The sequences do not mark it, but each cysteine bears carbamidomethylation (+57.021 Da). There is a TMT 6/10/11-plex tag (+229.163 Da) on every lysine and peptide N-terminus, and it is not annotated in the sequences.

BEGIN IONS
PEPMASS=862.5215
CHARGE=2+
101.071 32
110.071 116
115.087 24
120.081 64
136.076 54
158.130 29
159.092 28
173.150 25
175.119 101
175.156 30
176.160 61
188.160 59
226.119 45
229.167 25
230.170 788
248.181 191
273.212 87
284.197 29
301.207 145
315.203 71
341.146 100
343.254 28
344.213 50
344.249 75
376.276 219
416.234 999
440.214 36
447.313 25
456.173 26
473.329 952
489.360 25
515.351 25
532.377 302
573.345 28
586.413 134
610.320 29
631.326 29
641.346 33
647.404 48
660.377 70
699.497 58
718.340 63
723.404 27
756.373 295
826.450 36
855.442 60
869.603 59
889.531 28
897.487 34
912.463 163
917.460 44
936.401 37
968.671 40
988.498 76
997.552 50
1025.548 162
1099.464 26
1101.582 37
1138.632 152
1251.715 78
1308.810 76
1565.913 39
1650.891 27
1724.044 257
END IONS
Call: ADPQDVGLLLPK, probability 99%
Modified residues: only the fixed ones
Calculated mass: 1723.0286 Da
Mass error: -0.1 ppm
Bond coverage: 10 of 11
Residues the ladder does not order: P3-Q4
Assigned peaks: 376.276 is y1, 473.329 is y2, 586.413 is y3, 699.497 is y4, 869.603 is y6, 968.671 is y7, 1308.810 is y10, 301.207 is b1, 416.234 is b2, 641.346 is b4, 756.373 is b5, 855.442 is b6, 912.463 is b7, 1025.548 is b8, 1138.632 is b9, 1251.715 is b10, 273.212 is a1, 997.552 is a8, 1724.044 is parent, 226.119 is int. PQ, 284.197 is int. GLL, 341.146 is int. DPQ, 440.214 is int. PQDV, 456.173 is int. DPQD, 610.320 is int. PQDVGL, 101.071 is imm. Q, 230.170 is intact tag

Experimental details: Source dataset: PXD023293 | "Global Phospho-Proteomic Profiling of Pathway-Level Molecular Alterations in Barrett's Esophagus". The origin of the sample is Homo sapiens. Conditions of this sample: material: esophageal biopsy; multiplexed: Barrett's esophagus, paired adjacent normal and non-Barrett's control biopsies. Digestion enzyme: trypsin. Spectra from Q Exactive HF-X. The peak lists were processed by MaxQuant, which moves fragments of known charge to their 1+ m/z.